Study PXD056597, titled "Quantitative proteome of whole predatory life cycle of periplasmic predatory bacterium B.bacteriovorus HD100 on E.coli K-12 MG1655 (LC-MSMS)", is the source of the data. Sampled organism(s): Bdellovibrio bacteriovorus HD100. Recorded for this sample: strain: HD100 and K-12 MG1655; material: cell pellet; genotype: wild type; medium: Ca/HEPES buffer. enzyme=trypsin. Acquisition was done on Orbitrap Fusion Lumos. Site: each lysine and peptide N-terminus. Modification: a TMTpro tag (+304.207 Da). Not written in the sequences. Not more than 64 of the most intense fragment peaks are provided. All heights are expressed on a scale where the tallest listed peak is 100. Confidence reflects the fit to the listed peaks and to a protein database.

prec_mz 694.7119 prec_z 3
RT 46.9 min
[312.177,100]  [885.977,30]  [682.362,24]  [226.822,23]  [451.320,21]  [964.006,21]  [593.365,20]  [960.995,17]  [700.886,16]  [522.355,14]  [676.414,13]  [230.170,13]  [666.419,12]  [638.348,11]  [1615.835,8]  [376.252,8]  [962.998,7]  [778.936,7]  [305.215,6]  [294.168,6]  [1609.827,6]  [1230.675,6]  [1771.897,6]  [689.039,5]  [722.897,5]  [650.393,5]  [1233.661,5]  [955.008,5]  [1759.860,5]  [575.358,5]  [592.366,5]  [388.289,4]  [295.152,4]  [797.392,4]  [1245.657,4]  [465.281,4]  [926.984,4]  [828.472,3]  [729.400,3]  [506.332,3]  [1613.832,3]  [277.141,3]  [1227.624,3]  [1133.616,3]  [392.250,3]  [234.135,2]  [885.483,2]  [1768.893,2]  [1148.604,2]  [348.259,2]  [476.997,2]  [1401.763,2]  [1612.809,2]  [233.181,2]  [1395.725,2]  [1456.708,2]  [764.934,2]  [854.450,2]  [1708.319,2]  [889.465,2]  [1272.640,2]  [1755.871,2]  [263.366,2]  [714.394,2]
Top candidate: AFDTNKDGVVDHR
How sure: near certain
Other possibilities: nothing close
Calculated monoisotopic mass: 2081.1151 Da | Mass error: -0.6 ppm | Bonds covered: 8 of 12 | Organism: Bdellovibrio bacteriovorus
Fragment ions: 294.17: y2-H2O, 295.15: y2-NH3, 305.22: cleaved tag, 312.18: y2, 348.26: a1, 376.25: b1, 638.35: b3, 682.36: y6, 689.04: precursor-NH3+++, 700.89: b7++, 714.39: y10-NH3++, 722.90: y10++, 729.40: b8++, 778.94: b9++, 797.39: y7, 828.47: b10++, 885.98: b11++